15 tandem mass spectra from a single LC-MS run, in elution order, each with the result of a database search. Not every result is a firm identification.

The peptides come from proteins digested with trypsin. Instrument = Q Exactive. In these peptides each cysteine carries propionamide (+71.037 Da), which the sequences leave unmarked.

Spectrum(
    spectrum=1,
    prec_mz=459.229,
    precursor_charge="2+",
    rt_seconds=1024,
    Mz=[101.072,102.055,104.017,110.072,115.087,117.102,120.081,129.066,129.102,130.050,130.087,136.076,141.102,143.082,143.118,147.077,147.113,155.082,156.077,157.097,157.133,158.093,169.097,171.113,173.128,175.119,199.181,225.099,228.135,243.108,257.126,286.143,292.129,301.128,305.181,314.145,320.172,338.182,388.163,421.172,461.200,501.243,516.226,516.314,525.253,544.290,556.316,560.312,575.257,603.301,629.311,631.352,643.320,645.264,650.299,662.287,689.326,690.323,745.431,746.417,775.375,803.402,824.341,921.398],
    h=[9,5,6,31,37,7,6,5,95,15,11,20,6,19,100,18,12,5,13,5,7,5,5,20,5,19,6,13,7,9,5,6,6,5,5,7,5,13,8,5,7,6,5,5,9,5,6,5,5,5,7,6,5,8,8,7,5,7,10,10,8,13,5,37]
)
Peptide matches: not identified

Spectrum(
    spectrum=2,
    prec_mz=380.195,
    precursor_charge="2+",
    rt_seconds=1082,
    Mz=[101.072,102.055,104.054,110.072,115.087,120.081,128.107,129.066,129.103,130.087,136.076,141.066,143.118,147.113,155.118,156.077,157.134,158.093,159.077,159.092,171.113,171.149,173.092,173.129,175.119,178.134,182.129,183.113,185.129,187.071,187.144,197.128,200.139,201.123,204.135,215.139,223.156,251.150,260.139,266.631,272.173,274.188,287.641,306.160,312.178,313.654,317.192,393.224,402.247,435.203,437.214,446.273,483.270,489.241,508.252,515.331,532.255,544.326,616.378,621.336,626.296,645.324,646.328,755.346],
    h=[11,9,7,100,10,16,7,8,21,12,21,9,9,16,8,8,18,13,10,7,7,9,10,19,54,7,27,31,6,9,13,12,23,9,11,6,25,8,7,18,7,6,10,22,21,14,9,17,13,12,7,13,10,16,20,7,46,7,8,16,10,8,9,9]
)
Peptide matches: none found

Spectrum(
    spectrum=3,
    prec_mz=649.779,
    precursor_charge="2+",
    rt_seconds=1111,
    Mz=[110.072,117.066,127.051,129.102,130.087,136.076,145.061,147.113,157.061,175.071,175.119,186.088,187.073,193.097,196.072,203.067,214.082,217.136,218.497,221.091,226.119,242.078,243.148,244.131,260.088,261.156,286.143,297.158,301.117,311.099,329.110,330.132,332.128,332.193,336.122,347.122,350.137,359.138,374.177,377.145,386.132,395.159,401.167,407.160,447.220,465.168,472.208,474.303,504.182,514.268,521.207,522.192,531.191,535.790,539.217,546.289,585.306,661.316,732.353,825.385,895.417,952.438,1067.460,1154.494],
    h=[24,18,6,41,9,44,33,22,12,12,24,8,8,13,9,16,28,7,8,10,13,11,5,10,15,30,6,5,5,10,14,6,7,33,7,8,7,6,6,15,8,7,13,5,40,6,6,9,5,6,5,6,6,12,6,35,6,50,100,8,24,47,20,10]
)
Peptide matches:
1) GSSDGYADVDANK (prob. 0.99)
PTMs: none | Molecular formula: C52H79N15O24 | Bond coverage: 11 of 12 | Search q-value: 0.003 | Residues whose order the peaks leave open: G1-S2
Fragment annotation:
* 117.066 = a2
* 127.051 = b2-18
* 129.102 = y1-18
* 130.087 = y1-17
* 136.076 = imm. Y
* 145.061 = b2
* 147.113 = y1
* 157.061 = internal-SS-18
* 175.071 = internal-SS
* 186.088 = internal-AN
* 187.073 = internal-AD
* 193.097 = internal-GY-28
* 203.067 = internal-SD
* 214.082 = b3-18
* 221.091 = internal-GY
* 242.078 = internal-SDG-18
* 244.131 = y2-17
* 260.088 = internal-SDG
* 261.156 = y2
* 301.117 = internal-DAN
* 329.110 = b4-18
* 330.132 = internal-DVD
* 332.193 = y3
* 336.122 = internal-DGY
* 347.122 = b4
* 350.137 = internal-YAD
* 386.132 = b5-18
* 401.167 = internal-ADVD
* 407.160 = internal-DGYA
* 447.220 = y4
* 546.289 = y5
* 661.316 = y6
* 732.353 = y7
* 895.417 = y8
* 952.438 = y9
* 1067.460 = y10
* 1154.494 = y11

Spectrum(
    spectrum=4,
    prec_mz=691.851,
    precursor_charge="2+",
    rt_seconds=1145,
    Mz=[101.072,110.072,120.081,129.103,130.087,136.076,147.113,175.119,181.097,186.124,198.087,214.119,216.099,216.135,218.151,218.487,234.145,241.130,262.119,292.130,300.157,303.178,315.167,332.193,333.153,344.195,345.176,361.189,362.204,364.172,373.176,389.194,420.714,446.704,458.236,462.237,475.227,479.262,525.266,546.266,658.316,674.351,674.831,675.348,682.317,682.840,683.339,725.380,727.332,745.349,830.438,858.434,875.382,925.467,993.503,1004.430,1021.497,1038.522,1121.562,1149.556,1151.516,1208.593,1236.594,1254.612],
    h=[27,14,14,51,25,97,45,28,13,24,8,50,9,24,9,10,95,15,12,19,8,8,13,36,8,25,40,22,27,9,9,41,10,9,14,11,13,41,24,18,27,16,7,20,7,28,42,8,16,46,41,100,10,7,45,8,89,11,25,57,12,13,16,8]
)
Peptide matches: none found

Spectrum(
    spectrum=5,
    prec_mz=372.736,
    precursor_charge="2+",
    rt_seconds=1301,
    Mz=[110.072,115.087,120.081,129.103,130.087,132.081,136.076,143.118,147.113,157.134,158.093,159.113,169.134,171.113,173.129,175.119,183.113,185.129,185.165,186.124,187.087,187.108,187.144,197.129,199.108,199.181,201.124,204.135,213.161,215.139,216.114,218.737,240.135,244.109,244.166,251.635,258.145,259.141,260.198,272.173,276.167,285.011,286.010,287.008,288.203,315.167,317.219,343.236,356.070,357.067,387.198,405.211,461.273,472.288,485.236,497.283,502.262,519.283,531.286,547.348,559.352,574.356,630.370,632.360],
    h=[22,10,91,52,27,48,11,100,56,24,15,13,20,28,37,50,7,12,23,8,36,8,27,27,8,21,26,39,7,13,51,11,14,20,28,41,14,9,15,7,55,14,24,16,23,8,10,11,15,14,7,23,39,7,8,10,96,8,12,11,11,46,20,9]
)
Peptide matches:
1) AVISGIGK (prob. 0.70)
Fragment annotation:
* 129.103 = y1-18
* 130.087 = y1-17
* 143.118 = a2
* 147.113 = y1
* 171.113 = b2
* 186.124 = y2-18
* 187.108 = y2-17
* 204.135 = y2
* 240.135 = internal-ISG-18
* 258.145 = internal-ISG
* 315.167 = internal-SGIG
* 317.219 = y3
* 461.273 = y5
* 574.356 = y6

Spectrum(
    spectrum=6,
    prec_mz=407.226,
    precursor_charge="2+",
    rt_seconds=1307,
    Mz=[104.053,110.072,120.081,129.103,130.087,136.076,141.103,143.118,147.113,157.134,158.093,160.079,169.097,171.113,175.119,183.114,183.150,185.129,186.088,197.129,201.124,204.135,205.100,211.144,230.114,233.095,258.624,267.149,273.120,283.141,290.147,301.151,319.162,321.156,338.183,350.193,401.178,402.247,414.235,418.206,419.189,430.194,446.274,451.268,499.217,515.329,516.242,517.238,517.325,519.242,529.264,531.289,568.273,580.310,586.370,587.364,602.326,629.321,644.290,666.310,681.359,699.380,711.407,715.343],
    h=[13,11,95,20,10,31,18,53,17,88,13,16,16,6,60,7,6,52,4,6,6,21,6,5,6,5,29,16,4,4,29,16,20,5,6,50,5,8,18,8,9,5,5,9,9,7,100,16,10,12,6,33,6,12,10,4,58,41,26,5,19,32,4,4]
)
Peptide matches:
1) AILPEDR (prob. 0.90)
PTMs: none | Molecular formula: C35H60N10O12 | Bond coverage: 5 of 6 | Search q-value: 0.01 | Residues whose order the peaks leave open: A1-I2
Fragment annotation:
* 157.134 = a2
* 158.093 = y1-17
* 175.119 = y1
* 185.129 = b2
* 258.624 = y4^2
* 273.120 = y2-17
* 290.147 = y2
* 401.178 = y3-18
* 419.189 = y3
* 499.217 = y4-17
* 516.242 = y4
* 629.321 = y5

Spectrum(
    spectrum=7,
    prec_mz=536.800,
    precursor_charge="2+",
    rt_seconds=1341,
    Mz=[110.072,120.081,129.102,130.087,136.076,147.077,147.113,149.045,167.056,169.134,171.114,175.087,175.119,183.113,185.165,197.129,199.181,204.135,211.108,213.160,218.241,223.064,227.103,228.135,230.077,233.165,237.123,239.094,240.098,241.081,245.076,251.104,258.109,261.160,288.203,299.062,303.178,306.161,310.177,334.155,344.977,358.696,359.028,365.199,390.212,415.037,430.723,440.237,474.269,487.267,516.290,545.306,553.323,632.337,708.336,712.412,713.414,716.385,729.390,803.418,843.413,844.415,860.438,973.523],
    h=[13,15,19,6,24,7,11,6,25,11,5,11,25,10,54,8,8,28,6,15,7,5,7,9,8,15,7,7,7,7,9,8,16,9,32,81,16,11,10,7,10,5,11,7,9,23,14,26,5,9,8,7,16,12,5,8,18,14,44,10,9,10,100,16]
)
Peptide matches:
1) VLGEQRSQR (prob. 0.80)
Fragment annotation:
* 175.119 = y1
* 185.165 = a2
* 213.160 = b2
* 303.178 = y2
* 390.212 = y3
* 430.723 = y7^2
* 487.267 = y8^2
* 803.418 = y6
* 843.413 = y7-17
* 860.438 = y7
* 973.523 = y8

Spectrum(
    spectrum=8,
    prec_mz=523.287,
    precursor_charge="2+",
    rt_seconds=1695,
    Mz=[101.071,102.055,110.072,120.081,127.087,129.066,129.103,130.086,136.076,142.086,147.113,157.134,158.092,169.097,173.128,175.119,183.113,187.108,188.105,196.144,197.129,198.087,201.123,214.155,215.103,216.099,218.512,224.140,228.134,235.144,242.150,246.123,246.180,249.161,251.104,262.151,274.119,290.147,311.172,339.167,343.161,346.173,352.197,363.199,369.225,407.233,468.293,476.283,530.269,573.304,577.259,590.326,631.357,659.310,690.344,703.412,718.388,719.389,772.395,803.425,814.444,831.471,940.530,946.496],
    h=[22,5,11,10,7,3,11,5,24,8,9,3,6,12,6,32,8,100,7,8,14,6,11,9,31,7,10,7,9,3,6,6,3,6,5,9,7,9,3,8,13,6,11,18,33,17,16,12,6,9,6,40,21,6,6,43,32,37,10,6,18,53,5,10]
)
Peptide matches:
1) VDLSYVPPR (prob. 0.98)
PTMs: none | Molecular formula: C48H76N12O14 | Bond coverage: 7 of 8 | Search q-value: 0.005 | Residues whose order the peaks leave open: none
Fragment annotation:
* 136.076 = imm. Y
* 158.092 = y1-17
* 173.128 = internal-LS-28
* 175.119 = y1
* 183.113 = internal-LS-18
* 187.108 = a2
* 197.129 = internal-VP
* 201.123 = internal-LS
* 215.103 = b2
* 251.104 = internal-SY
* 352.197 = y3-17
* 369.225 = y3
* 407.233 = y7-18^2
* 468.293 = y4
* 631.357 = y5
* 718.388 = y6
* 814.444 = y7-17
* 831.471 = y7
* 946.496 = y8
Further peaks fit a co-eluting peptide: DVQLNLTSR [z=2] - y2 262.151, b3 343.161, y3 363.199, y4 476.283, y5 590.326, y6 703.412

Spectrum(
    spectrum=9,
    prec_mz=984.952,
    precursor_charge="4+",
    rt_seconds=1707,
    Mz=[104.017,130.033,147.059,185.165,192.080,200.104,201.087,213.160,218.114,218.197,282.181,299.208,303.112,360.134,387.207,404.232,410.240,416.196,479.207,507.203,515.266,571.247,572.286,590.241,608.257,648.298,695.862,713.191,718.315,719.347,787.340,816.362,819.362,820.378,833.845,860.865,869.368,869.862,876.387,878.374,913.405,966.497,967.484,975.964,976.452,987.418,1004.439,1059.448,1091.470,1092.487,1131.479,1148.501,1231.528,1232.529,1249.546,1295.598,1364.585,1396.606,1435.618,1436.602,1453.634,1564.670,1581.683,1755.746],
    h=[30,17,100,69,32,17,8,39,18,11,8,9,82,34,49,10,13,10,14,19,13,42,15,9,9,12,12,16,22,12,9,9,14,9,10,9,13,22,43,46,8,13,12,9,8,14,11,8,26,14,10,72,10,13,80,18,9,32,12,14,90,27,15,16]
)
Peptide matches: unassigned

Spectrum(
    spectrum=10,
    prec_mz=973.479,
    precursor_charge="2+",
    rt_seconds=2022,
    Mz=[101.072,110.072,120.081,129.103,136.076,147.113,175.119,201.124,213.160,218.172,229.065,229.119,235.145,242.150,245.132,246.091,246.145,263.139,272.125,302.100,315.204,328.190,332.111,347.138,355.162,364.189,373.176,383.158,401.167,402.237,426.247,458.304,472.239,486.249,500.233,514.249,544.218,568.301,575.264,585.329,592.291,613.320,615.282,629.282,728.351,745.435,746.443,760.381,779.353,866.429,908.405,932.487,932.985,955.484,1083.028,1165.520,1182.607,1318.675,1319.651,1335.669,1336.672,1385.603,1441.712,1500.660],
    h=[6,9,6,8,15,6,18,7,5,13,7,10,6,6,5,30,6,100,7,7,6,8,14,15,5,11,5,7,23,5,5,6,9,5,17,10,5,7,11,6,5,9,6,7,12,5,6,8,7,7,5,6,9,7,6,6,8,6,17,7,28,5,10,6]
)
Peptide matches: none found

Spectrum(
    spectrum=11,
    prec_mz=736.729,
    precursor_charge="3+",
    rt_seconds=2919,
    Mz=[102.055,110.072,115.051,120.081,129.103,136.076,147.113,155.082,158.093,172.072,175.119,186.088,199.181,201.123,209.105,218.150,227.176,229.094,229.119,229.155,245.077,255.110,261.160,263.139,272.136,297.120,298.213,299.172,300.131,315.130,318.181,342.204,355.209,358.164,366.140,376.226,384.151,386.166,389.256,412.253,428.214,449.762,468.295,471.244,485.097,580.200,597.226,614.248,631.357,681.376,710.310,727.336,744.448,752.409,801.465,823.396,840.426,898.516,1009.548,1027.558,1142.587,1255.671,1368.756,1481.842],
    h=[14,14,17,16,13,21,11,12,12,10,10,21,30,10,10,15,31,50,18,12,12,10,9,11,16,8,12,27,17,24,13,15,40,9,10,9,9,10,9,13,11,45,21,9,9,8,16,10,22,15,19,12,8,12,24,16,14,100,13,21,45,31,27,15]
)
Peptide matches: not identified

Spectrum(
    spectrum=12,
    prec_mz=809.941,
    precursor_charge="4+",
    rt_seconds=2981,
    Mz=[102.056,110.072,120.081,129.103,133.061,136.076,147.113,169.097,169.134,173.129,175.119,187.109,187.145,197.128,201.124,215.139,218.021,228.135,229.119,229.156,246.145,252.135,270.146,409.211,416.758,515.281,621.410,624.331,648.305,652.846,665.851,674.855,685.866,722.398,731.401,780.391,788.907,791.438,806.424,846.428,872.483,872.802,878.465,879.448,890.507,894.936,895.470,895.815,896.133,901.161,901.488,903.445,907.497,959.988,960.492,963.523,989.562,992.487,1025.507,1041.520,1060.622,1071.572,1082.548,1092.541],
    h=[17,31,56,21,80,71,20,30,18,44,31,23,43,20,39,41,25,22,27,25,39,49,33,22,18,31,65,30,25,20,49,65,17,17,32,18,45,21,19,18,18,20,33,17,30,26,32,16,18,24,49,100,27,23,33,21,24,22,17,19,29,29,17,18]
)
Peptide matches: not identified

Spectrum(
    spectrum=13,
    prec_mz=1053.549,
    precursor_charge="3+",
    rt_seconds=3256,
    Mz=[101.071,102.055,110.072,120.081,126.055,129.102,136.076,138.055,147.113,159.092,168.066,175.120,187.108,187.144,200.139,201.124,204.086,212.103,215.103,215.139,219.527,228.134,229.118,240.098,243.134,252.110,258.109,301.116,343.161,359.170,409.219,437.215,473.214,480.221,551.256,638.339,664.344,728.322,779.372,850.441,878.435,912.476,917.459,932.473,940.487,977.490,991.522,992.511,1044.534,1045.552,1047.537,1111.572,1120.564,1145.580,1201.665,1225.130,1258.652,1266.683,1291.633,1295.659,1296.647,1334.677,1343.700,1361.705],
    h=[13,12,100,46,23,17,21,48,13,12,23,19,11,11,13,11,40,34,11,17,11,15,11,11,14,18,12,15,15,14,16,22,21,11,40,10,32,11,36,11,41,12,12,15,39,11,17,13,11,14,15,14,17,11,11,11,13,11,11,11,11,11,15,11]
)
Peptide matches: no confident match

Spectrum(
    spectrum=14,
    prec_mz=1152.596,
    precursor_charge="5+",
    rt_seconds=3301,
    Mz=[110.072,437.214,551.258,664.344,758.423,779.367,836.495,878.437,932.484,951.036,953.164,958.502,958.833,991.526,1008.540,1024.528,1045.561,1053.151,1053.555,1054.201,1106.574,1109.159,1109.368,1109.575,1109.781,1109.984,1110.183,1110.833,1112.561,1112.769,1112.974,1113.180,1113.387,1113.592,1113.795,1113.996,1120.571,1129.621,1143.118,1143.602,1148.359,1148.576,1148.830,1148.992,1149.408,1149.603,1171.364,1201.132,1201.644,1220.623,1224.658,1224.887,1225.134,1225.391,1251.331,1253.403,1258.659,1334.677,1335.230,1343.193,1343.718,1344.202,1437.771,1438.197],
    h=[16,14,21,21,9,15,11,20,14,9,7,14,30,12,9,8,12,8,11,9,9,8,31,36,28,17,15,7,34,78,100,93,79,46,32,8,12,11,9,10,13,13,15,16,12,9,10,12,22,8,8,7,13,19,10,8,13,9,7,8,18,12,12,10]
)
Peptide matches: no confident match

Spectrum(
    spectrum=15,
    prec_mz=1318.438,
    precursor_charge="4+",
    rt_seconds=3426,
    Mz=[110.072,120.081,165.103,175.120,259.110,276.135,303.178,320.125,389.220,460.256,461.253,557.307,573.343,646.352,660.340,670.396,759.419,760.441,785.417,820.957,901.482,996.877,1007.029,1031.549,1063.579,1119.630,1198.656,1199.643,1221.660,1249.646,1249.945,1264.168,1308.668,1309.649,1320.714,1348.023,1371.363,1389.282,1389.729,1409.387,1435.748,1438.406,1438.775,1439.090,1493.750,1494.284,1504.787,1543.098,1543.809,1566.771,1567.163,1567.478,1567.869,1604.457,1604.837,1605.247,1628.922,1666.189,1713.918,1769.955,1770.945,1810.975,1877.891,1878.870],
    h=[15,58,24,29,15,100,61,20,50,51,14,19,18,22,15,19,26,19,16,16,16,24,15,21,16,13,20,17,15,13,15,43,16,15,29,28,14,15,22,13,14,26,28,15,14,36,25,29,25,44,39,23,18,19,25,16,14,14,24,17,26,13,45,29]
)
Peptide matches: no confident match